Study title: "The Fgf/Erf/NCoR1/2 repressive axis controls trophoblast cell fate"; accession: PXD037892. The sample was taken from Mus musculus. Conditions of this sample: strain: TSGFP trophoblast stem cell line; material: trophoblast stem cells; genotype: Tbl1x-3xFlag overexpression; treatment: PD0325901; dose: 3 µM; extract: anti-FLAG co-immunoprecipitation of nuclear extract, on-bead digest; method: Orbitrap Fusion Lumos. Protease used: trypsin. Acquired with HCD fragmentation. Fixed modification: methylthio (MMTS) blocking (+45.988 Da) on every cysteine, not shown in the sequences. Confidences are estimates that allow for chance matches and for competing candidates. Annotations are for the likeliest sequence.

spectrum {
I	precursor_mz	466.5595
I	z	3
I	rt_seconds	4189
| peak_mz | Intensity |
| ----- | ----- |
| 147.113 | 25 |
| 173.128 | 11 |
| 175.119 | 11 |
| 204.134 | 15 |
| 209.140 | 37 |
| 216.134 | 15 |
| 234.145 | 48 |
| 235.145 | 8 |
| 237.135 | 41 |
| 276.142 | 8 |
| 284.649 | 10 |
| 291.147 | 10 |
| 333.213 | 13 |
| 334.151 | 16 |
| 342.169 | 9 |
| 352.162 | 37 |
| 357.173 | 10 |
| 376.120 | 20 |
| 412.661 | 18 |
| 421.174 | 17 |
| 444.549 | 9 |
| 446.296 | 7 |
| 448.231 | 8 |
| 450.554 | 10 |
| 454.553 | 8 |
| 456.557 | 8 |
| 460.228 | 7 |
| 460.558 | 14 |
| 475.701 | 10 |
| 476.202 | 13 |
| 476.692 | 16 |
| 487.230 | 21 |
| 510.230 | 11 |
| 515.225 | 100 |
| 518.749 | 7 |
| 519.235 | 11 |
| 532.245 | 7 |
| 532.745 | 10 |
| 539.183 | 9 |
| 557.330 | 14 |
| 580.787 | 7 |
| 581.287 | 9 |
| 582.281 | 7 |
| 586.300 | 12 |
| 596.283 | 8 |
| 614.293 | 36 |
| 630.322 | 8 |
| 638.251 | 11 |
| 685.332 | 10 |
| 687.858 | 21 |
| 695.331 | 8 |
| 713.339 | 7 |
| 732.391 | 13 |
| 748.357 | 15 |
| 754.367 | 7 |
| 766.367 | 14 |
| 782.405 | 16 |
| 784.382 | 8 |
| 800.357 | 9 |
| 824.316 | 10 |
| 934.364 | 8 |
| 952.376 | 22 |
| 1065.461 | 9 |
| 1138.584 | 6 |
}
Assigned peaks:
y1 +K 147.11
y2 +S 234.15
y3 +V 333.21
y4 +I 446.30
y6 +D(al)Q 713.34
y6++ 357.17
y7 +A 784.38
b2 +HV 237.14
b3 +D 352.16
b4 +Y 515.23
b5 +V 614.29
b6 +A 685.33
b7 +D(al) 824.32
b7++ 412.66
b8 +Q 952.38
b8++ 476.69
b9 +I 1065.46
y2-H2O 216.13
y5-NH3 557.33
y6-H2O 695.33
y7-H2O 766.37
b3-H2O 334.15
b5-H2O 596.28
b8-H2O 934.36
a2 209.14
a4 487.23
a5 586.30
precursor-H2O+++ 460.56
Possible peptides:
* HVDYVADQIVSK and an aluminium ion in place of three protons (+23.958 Da), position not fixed by the fragments 0.90
Source protein: DNA topoisomerase 2-alpha (Top2a, Q01320) | Organism: Mus musculus | Precursor neutral mass: 1396.657 Da